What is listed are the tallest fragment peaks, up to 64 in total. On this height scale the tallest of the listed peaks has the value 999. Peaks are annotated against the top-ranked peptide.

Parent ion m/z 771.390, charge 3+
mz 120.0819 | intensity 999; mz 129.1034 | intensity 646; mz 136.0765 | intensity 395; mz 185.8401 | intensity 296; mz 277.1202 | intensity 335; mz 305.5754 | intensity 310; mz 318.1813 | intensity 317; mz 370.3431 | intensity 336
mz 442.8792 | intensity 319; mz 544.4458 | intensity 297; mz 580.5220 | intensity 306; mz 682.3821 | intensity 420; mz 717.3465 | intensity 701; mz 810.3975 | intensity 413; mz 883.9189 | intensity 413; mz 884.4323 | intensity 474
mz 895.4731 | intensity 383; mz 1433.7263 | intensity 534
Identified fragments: 682.3821 is y(5)+, 717.3465 is y(12)++, 810.3975 is y(14)++ +SV, 883.9189 is y(15)++ +F, 318.1813 is b(3)+ +LGF, 884.4323 is b(16)++, 277.1202 is internal FE, 120.0819 is immonium F
Proposed sequence: LGFEVFSVSTDTEFAHLAWR
Estimated confidence: 0.90
Not ruled out: none in contention
PTMs: none; Matched intensity: 52%; Bonds covered: 6 of 19; Protein match: Alkyl hydroperoxide reductase C (C3Y92_16600, A0A4P6HPY9); Position in protein: 85-104; Order taken from the database: L1-F3, E4-V5, S7-V8, S9-A15, L17-R20

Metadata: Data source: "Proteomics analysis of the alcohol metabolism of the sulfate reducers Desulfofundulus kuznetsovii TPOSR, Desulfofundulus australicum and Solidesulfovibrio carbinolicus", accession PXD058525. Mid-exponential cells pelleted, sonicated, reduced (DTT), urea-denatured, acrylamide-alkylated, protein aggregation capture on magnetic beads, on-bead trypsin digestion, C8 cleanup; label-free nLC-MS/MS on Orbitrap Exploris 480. Sample conditions: material: cells; genotype: wild type; treatment: electron donor: ethanol; dose: 20 mM; medium: sulfate basal medium with cobalt and vitamin B12; time: mid-exponential phase. The enzyme used for digestion was trypsin. The fragmentation method was HCD, and the measurements were made on Orbitrap Exploris 480.